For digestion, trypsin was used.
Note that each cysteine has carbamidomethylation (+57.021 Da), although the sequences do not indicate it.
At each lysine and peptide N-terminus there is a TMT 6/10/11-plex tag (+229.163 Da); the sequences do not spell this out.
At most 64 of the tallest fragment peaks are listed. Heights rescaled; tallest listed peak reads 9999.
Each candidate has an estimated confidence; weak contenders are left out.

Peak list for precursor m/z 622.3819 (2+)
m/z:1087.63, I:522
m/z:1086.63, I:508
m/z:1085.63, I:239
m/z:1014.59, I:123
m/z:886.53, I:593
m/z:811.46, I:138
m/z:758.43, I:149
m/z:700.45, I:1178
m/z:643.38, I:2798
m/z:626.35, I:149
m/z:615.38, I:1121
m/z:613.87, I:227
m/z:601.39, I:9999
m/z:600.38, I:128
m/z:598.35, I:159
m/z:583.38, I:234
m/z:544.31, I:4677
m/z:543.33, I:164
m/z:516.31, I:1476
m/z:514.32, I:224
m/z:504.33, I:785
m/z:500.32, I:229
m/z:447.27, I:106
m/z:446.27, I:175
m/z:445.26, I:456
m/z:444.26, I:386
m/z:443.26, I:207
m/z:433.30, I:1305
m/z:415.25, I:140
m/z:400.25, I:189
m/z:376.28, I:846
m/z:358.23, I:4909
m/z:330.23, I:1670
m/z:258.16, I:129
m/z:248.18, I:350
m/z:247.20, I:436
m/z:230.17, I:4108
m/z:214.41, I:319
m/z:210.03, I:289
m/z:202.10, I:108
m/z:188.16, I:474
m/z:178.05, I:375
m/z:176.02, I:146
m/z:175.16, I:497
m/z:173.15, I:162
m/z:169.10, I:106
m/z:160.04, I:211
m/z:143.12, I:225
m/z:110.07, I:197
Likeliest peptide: QWVPAGK
Posterior probability: 99%
PTMs: only the fixed ones | Chemical formula: C53[13C]8H96N12[15N]2O13 | Theoretical neutral mass: 1242.7490 Da | Mass error: +0.2 ppm | Matched intensity: 82% | Bond coverage: 6 of 6 | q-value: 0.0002 | Precursor neutral mass: 1242.749 Da | Order not shown by the fragments: none
Marked peaks:
ion	m/z
int PA	169.10
tag ion	230.17
a1	330.23
b1	358.23
y1	376.28
y2	433.30
y3	504.33
a2	516.31
b2	544.31
y4-H2O	583.38
y4	601.39
precursor-NH3 2+	613.87
a3	615.38
b3-NH3	626.35
b3	643.38
y5	700.45
b5	811.46
y6	886.53